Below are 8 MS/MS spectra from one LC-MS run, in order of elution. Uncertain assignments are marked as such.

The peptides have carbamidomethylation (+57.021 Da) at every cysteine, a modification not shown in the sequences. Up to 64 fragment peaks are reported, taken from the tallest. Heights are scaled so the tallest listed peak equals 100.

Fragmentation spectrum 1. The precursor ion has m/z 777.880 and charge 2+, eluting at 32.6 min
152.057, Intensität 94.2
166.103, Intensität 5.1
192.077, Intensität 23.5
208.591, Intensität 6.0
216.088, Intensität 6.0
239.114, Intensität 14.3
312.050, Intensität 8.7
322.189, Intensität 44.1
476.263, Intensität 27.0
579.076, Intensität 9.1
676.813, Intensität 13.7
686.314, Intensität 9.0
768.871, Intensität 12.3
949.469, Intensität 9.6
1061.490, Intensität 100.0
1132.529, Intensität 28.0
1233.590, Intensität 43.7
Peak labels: 1061.490 [y10], 1132.529 [y11], 1233.590 [y12], 322.189 [b3], 676.813 [y13-H2O 2+], 476.263 [b5-H2O], 768.871 [precursor-H2O 2+], 239.114 [internal HT]
Interpretation: LAHTAPADQTASSER
Confidence: toss-up, 60%
Alternative assignments: none close

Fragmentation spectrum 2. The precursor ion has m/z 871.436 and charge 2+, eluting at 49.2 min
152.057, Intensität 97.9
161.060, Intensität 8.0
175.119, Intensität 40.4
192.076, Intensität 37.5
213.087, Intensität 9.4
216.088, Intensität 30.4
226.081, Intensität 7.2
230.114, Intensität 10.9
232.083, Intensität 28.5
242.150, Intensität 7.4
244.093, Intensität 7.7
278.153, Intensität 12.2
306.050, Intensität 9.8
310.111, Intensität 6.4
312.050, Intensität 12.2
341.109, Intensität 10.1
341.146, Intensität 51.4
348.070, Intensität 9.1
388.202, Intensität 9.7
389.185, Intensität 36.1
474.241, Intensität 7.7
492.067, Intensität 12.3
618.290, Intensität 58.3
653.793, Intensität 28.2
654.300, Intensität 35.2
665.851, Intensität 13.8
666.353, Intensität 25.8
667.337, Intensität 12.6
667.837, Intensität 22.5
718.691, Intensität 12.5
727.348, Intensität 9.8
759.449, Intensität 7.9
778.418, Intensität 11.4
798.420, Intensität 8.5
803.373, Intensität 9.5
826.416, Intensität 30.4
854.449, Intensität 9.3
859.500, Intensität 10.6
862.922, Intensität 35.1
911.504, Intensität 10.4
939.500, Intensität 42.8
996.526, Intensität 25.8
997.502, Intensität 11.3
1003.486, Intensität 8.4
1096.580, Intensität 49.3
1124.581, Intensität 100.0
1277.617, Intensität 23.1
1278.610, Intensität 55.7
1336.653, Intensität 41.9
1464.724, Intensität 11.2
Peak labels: 278.153 [y2], 618.290 [y5], 803.373 [y7], 727.348 [b8], 826.416 [b9], 939.500 [b10], 996.526 [b11], 1124.581 [b12], 1336.653 [b14], 1464.724 [b15], 388.202 [y3-H2O], 389.185 [y3-NH3], 997.502 [y9-H2O], 798.420 [a9], 911.504 [a10], 1096.580 [a12], 862.922 [precursor-NH3 2+], 341.146 [internal QPD]
Interpretation: RGTGPNGSVIGQPDQMK
Confidence: very likely, 90%
Alternative assignments: none close
Modified residues: none
Molecular formula: C71H120N24O25S
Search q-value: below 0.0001
Source protein: Peptidyl-prolyl cis-trans isomerase (SPO2233, Q5LR96)
Stretches of unproven order: R1-S8, P13-D14, M16-K17

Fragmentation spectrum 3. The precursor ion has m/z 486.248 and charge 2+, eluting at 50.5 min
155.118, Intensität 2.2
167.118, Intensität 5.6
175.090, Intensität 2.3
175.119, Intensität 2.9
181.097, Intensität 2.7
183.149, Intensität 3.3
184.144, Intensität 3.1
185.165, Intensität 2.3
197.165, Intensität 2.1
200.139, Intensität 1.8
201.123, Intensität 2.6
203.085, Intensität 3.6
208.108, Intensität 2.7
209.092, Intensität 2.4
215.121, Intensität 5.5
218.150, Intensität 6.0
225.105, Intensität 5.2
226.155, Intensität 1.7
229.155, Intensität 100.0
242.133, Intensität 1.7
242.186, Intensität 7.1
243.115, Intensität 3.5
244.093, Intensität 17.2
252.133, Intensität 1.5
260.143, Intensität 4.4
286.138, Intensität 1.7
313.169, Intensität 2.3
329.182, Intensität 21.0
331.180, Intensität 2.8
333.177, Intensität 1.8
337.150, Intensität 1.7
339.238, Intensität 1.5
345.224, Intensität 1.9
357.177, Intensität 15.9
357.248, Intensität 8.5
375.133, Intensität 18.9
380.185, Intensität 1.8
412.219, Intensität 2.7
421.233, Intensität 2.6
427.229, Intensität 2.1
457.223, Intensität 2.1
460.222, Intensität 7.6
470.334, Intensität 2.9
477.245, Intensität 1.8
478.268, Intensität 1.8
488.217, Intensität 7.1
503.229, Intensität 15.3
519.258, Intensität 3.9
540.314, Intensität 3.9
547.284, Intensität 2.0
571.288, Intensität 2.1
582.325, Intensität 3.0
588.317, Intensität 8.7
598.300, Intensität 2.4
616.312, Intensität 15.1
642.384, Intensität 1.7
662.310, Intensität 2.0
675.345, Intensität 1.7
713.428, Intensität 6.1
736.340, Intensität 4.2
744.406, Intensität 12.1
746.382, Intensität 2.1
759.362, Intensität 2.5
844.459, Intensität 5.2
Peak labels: 218.150 [y2], 333.177 [y3], 519.258 [y4], 675.345 [y6], 746.382 [y7], 200.139 [y2-H2O], 201.123 [y2-NH3], 208.108 [b2-H2O], 209.092 [b2-NH3], 337.150 [b4-NH3], 736.340 [b7-H2O], 477.245 [precursor-H2O 2+]
Interpretation: QPAGVWDAK
Confidence: very likely, 90%
Alternative assignments: none close
Modified residues: none
Molecular formula: C44H66N12O13
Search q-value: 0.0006
Source protein: Glutamate-ammonia ligase adenylyltransferase (glnE, Q5LQG7)
Stretches of unproven order: Q1-P2, G4-V5, A8-K9
Likely interfering peptide: KMAGDIKPL (2+, m/z 486.78): 229.155 [y2], 260.143 [b2], 331.180 [b3], 357.248 [y3], 470.334 [y4], 503.229 [b5], 616.312 [b6], 642.384 [y6], 744.406 [b7], 844.459 [y8]

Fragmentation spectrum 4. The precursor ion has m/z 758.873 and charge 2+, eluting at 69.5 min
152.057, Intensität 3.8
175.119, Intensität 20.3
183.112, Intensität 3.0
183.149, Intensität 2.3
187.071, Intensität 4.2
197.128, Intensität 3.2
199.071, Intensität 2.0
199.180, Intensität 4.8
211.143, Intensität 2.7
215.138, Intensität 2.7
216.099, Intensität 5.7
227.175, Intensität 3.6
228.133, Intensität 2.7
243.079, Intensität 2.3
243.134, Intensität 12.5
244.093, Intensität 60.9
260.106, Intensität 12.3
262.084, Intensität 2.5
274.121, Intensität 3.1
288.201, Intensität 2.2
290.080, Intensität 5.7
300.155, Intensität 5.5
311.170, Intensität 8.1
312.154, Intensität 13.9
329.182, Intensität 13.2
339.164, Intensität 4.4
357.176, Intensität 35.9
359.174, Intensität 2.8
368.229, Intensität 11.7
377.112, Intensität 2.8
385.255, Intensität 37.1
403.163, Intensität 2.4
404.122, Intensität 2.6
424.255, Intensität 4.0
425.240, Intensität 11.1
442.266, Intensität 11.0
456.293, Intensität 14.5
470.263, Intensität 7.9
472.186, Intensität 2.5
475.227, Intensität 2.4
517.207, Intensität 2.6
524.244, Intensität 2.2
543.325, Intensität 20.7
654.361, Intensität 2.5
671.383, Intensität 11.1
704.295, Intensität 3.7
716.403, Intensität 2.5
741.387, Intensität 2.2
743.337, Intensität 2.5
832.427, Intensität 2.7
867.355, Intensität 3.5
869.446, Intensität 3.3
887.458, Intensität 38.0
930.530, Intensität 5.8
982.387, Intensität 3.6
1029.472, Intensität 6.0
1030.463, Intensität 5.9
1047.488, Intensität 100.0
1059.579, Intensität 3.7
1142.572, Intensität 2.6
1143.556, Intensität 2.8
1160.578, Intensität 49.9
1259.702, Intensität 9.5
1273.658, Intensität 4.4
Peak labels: 175.119 [y1], 288.201 [y2], 385.255 [y3], 456.293 [y4], 543.325 [y5], 671.383 [y6], 887.458 [y8], 1047.488 [y9], 524.244 [y9 2+], 1160.578 [y10], 1273.658 [y11], 244.093 [b3], 357.176 [b4], 470.263 [b5], 368.229 [y3-NH3], 654.361 [y6-NH3], 741.387 [y7-NH3], 869.446 [y8-H2O], 1029.472 [y9-H2O], 1030.463 [y9-NH3], 1143.556 [y10-NH3], 339.164 [b4-H2O], 216.099 [a3], 329.182 [a4], 442.266 [a5], 183.149 [internal PL-CO], 187.071 [internal GE], 199.180 [internal LL-CO], 211.143 [internal PL], 215.138 [internal EL-CO], 227.175 [internal LL], 243.134 [internal EL], 262.084 [internal CE-CO], 274.121 [internal LC], 290.080 [internal CE], 300.155 [internal GEL], 377.112 [internal CES], 403.163 [internal LCE]
Interpretation: GGELLCESQSAPLR
Confidence: near certain, 99%
Alternative assignments: none close
Modified residues: only the fixed ones
Molecular formula: C62H105N19O23S
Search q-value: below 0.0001
Source protein: Ribosomal RNA small subunit methyltransferase E (SPO3629, Q5LMD5)
Stretches of unproven order: G1-E3, E7-S8

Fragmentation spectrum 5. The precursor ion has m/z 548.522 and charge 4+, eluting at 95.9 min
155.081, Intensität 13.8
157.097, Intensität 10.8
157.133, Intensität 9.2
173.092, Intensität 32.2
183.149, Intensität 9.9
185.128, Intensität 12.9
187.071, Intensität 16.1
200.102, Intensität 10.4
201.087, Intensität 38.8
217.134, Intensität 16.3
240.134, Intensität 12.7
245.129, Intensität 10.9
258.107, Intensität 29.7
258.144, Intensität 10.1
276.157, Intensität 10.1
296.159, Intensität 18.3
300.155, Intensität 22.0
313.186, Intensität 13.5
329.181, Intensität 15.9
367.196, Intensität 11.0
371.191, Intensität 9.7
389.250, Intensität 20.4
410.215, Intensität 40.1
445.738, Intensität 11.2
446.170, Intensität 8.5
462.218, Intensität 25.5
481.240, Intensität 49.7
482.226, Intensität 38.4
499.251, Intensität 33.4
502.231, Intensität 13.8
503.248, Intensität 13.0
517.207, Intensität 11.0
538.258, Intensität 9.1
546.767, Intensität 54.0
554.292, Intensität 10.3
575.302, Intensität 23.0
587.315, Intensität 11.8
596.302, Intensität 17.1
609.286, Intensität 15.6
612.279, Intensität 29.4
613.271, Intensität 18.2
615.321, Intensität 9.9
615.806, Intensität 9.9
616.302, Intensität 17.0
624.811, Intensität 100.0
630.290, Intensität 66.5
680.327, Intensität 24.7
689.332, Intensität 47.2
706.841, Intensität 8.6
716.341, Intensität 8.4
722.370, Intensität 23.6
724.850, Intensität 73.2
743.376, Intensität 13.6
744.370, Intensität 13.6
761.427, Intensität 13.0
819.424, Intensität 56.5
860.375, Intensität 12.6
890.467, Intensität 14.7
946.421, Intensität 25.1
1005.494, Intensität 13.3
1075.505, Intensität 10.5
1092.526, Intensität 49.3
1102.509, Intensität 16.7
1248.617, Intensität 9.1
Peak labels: 389.250 [y3], 761.427 [y6], 890.467 [y7], 445.738 [y7 2+], 1005.494 [y8], 503.248 [y8 2+], 1092.526 [y9], 546.767 [y9 2+], 596.302 [y10 2+], 1248.617 [y11], 624.811 [y11 2+], 689.332 [y12 2+], 724.850 [y13 2+], 200.102 [b2], 313.186 [b3], 499.251 [b5], 630.290 [b6], 743.376 [b7], 1075.505 [y9-NH3], 538.258 [y9-NH3 2+], 615.806 [y11-H2O 2+], 616.302 [y11-NH3 2+], 680.327 [y12-H2O 2+], 716.341 [y13-NH3 2+], 296.159 [b3-NH3], 367.196 [b4-NH3], 481.240 [b5-H2O], 482.226 [b5-NH3], 612.279 [b6-H2O], 157.097 [internal GV], 157.133 [internal AL-CO], 173.092 [internal AE-CO], 185.128 [internal AL], 187.071 [internal AD], 201.087 [internal AE], 258.107 [internal AEG], 300.155 [internal LAD], 371.191 [internal ALAD]
Interpretation: QALADMIAEGVSDETRDNKK
Confidence: near certain, 99%
Alternative assignments: none close
Modified residues: none
Molecular formula: C89H151N27O35S
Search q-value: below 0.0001
Source protein: NADH-quinone oxidoreductase (nuoG, Q5LPS5)
Stretches of unproven order: Q1-A2, A4-D5, T15-D17, N18-K20
Likely interfering peptide: GAFPLFDAEK (2+, m/z 547.78): 276.157 [y2], 462.218 [y4], 609.286 [y5], 722.370 [y6], 819.424 [y7]

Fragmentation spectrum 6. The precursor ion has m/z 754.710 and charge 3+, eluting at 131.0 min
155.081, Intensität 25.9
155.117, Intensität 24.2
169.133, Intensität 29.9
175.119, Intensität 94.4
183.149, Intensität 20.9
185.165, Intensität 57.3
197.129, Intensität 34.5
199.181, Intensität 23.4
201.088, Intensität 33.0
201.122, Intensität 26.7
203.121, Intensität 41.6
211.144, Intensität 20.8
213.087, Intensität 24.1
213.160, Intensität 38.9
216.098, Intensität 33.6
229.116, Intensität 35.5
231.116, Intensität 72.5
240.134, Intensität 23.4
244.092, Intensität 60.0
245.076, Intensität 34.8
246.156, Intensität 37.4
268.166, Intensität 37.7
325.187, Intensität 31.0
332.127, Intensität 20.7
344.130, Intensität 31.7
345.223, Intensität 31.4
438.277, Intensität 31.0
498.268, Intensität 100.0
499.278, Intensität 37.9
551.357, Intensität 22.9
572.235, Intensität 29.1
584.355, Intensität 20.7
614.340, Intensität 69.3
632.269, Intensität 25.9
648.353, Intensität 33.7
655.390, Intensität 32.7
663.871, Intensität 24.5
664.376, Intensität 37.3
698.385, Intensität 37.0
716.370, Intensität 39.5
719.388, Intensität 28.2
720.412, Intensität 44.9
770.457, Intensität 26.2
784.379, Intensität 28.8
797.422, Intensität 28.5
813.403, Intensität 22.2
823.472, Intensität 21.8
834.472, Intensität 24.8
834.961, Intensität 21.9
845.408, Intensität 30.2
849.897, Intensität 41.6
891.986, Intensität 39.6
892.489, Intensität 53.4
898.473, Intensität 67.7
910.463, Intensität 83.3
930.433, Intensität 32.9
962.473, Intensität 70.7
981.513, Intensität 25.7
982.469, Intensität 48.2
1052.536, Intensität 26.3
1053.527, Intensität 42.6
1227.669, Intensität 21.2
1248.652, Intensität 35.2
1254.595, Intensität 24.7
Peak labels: 175.119 [y1], 246.156 [y2], 648.353 [y6], 719.388 [y7], 962.473 [y9], 1052.536 [y21 2+], 584.355 [y6-CH4SO], 655.390 [y7-CH4SO], 898.473 [y9-CH4SO]
Interpretation: GTPGFSGADLANLVNEAALM[+15.9949]AAR
Confidence: very likely, 90%
Alternative assignments: none close
Modified residues: oxidation on M20
Molecular formula: C96H156N28O33S
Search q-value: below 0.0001
Source protein: ATP-dependent zinc metalloprotease FtsH (ftsH, Q5LNU8)
Stretches of unproven order: G1-T2, P3-V14, N15-E16, A18-A21

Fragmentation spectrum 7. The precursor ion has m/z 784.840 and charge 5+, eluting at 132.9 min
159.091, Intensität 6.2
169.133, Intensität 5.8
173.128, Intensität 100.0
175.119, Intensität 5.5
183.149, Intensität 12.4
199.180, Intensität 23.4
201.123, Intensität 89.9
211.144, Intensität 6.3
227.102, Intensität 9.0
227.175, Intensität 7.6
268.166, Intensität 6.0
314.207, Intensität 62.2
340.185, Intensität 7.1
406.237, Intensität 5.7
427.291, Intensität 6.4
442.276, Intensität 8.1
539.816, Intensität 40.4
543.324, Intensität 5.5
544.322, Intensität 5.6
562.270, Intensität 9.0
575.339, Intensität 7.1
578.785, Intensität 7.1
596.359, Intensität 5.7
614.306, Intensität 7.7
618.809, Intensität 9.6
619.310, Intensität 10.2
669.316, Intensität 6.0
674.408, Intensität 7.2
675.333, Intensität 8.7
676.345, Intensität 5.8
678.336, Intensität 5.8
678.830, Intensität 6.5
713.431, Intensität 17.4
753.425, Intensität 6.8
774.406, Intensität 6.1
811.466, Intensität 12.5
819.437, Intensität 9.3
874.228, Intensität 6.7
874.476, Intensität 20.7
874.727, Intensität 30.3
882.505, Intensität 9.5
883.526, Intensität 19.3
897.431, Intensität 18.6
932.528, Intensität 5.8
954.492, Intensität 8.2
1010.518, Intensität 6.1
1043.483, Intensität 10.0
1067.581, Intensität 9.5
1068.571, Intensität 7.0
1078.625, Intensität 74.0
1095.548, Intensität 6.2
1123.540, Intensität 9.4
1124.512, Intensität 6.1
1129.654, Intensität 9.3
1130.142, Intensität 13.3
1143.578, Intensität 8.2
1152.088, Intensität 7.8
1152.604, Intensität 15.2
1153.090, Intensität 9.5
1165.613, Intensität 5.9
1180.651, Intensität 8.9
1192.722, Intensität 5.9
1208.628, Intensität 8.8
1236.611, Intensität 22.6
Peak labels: 575.339 [y5], 674.408 [y6], 811.466 [y7], 406.237 [y7 2+], 882.505 [y8], 1078.625 [y10], 539.816 [y10 2+], 596.359 [y11 2+], 753.425 [y21 3+], 201.123 [b2], 314.207 [b3], 427.291 [b4], 173.128 [a2], 183.149 [internal IP-CO], 199.180 [internal LI-CO], 211.144 [internal IP], 227.102 [internal PE], 227.175 [internal LI], 268.166 [internal PVA], 340.185 [internal LPE], 669.316 [internal PAENEK]
Interpretation: TVLIPAENEKDLPEIPDNVKEGLTIIPVAHVSEVLK
Confidence: very likely, 90%
Alternative assignments: none close
Modified residues: none
Molecular formula: C177H295N43O56
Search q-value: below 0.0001
Source protein: Lon protease (lon, Q5LQ83)
Stretches of unproven order: T1-V2, P5-I15, P16-I25, P27-V28, S32-K36

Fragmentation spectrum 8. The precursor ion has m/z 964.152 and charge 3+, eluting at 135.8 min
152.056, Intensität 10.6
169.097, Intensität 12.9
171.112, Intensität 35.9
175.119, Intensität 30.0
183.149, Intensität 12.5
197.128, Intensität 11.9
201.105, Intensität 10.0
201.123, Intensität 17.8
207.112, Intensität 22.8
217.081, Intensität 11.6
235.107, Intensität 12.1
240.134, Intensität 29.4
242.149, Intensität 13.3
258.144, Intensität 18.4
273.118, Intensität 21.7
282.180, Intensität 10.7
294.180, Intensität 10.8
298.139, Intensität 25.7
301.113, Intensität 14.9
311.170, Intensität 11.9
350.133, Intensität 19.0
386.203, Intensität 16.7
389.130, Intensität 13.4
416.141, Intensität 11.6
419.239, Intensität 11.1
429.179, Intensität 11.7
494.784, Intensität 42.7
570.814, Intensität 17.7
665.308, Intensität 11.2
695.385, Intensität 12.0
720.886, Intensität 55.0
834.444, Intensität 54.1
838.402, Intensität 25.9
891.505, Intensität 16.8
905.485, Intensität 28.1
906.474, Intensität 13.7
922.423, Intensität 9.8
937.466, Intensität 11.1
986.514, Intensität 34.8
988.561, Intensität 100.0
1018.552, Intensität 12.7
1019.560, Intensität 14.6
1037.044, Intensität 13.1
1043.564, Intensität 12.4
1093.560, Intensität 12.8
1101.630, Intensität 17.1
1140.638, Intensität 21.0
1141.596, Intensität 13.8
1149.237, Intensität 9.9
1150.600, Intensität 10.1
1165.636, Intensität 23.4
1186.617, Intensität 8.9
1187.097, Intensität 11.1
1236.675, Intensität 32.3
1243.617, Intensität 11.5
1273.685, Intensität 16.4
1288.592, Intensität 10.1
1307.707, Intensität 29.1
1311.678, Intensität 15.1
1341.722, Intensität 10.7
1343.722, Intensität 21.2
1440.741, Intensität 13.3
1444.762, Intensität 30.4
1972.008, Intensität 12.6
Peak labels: 175.119 [y1], 834.444 [y8], 905.485 [y9], 1018.552 [y10], 1165.636 [y11], 1236.675 [y12], 1307.707 [y13], 1444.762 [y14], 1972.008 [y19], 986.514 [y19 2+], 1093.560 [y21 2+], 1243.617 [y24 2+], 171.112 [b2], 258.144 [b3], 240.134 [b3-H2O], 282.180 [internal LAP], 298.139 [internal PAE], 301.113 [internal DGQ], 350.133 [internal SFD], 416.141 [internal DGQD], 429.179 [internal PAEM], 665.308 [internal PAEMVH], 1019.560 [y10 isotope]
Interpretation: AVSFDGQDVPAEMVHAAFLAPLAASYGR
Confidence: very likely, 90%
Alternative assignments: none close
Modified residues: none
Molecular formula: C130H196N34O39S
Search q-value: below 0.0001
Source protein: Isochorismatase family protein (SPO3572, Q5LMJ1)
Stretches of unproven order: A1-V2, D5-Q7, D8-V9, P10-V14, P21-G27
Likely interfering peptide: SGGAILGESSDALELSEGDLPPVIYFPR (3+, m/z 963.82): 273.118 [b4], 386.203 [b5], 419.239 [y3], 695.385 [y5], 891.505 [y7], 988.561 [y8], 1273.685 [y11]

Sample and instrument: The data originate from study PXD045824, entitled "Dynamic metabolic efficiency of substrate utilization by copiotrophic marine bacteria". Species listed for the study: Alteromonas macleodii and Ruegeria pomeroyi DSS-3. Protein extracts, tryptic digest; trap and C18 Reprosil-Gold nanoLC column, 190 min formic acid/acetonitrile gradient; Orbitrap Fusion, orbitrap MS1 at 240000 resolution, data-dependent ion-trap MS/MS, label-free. Cleaved with trypsin. The data come from Orbitrap Fusion.